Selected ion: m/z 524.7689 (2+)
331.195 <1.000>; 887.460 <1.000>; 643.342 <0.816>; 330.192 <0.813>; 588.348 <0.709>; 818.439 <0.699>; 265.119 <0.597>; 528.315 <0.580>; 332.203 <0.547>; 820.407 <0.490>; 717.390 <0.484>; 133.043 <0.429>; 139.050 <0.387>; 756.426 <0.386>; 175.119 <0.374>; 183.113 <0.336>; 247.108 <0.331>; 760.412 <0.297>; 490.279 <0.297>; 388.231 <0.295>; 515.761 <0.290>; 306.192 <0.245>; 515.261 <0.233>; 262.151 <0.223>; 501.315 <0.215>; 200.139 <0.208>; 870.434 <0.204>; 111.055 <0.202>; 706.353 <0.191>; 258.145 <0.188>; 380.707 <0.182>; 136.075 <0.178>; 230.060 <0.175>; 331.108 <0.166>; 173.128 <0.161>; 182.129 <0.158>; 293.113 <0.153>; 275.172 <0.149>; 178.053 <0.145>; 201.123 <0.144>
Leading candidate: EYIDGPVQK, high
Theoretical neutral mass: 1047.5237 Da | Error: -0.4 ppm | Share of listed intensity explained: 23% | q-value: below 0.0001 | Precursor neutral mass: 1047.523 Da | Order not shown by the fragments: E1-Y2, G5-V7, Q8-K9
Peaks accounted for: 136.075 (imm Y) | 258.145 (y2-NH3) | 265.119 (a2) | 275.172 (y2) | 293.113 (b2) | 515.761 (p-H2O 2+) | 528.315 (y5) | 643.342 (y6) | 756.426 (y7)

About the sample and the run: In terms of species, the sample is from Mycobacterium tuberculosis H37Rv. Proteolysis: trypsin. Instrument of acquisition: Orbitrap Eclipse.